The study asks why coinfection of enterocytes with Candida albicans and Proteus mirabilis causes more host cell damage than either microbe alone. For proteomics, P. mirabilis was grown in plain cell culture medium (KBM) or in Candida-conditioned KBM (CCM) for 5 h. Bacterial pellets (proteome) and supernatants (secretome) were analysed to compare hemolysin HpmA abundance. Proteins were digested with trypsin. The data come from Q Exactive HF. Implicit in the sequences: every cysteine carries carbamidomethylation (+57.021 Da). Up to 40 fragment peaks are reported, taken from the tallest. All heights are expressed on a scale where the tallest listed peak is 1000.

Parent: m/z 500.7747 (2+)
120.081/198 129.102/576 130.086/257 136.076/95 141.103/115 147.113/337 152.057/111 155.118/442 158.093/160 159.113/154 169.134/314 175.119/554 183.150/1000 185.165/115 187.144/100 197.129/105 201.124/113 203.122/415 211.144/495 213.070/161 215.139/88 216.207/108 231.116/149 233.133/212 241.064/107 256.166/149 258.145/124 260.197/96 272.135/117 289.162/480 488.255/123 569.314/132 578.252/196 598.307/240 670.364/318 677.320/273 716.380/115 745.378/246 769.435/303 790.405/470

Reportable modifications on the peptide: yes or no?
None to report.

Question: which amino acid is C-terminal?
Arginine, symbol R.

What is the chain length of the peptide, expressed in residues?
It has 9 residues.

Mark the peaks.
175.119 [y1] | 289.162 [y2] | 578.252 [y5] | 677.320 [y6] | 790.405 [y7] | 211.144 [b2] | 158.093 [y1-17] | 272.135 [y2-17] | 183.150 [a2]

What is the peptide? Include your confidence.
PILVSSDNR, confident

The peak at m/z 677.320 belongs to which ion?
m/z 677.320 is labelled y6, which refers to the last 6 residues (VSSDNR), charge 1+.